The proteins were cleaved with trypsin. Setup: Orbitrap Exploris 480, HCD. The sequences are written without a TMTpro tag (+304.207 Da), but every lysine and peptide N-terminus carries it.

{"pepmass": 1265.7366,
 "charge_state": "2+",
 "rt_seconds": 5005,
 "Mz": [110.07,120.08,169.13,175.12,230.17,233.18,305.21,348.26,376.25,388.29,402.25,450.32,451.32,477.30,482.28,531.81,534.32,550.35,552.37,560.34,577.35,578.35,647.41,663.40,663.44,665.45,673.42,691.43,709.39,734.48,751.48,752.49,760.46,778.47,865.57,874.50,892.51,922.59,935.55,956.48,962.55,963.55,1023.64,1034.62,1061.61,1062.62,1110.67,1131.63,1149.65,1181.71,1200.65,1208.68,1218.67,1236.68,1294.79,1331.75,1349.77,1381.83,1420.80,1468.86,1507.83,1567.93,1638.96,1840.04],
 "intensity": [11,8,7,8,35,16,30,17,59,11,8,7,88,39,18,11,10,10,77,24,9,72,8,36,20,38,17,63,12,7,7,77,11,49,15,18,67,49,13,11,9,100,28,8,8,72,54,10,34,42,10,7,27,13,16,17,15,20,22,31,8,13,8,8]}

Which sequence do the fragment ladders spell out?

The precursor's neutral mass is 2529.459 Da, given m/z 1265.7366 and charge 2+.

We read the y series from the C-terminus, starting from water plus a proton (19.018):
y1 451.32: +432.30 = K(+304.21)
y2 552.37: +101.05 = T
y3 665.45: +113.08 = L/I
y4 752.49: +87.04 = S
y5 865.57: +113.08 = L/I
y6 922.59: +57.02 = G
y7 1023.64: +101.05 = T
y8 1110.67: +87.03 = S
y9 1181.71: +71.04 = A
y10 1294.79: +113.08 = L/I
y11 1381.83: +87.04 = S
y12 1468.86: +87.03 = S
y13 1567.93: +99.07 = V
y14 1638.96: +71.03 = A
y16 1840.04: +201.08 = perhaps N + S (order unknown)
Delta mass, final y ion to intact peptide (MH+): 690.43 = a gap that this step does not resolve

b ladder, starting at 1.007 for a proton, read from the N-terminus:
b1 376.25: +375.24 = A with the terminal +304.21
b2 477.30: +101.05 = T
b3 578.35: +101.05 = T
b4 691.43: +113.08 = L/I
b5 778.47: +87.04 = S
b6 892.51: +114.04 = N
b7 963.55: +71.04 = A
b8 1062.62: +99.07 = V
b9 1149.65: +87.03 = S
b10 1236.68: +87.03 = S
b11 1349.77: +113.09 = L/I
b12 1420.80: +71.03 = A
b13 1507.83: +87.03 = S

The matched peptide is ATTLSNAVSSLASTGLSLTK, calculated mass 2529.451 Da. Telling L from I takes more than these masses.

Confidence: secure, 99%
Peak labels: 451.32: y1, 552.37: y2, 665.45: y3, 752.49: y4, 865.57: y5, 922.59: y6, 1023.64: y7, 1110.67: y8, 1181.71: y9, 1294.79: y10, 1381.83: y11, 1468.86: y12, 1567.93: y13, 1638.96: y14, 1840.04: y16, 376.25: b1, 477.30: b2, 578.35: b3, 691.43: b4, 778.47: b5, 892.51: b6, 963.55: b7, 1062.62: b8, 1149.65: b9, 1236.68: b10, 1349.77: b11, 1420.80: b12, 1507.83: b13, 734.48: y4-H2O, 560.34: b3-H2O, 673.42: b4-H2O, 760.46: b5-H2O, 874.50: b6-H2O, 1131.63: b9-H2O, 1218.67: b10-H2O, 1331.75: b11-H2O, 348.26: a1, 550.35: a3, 663.44: a4, 935.55: a7, 1034.62: a8, 1208.68: a10, 305.21: cleaved tag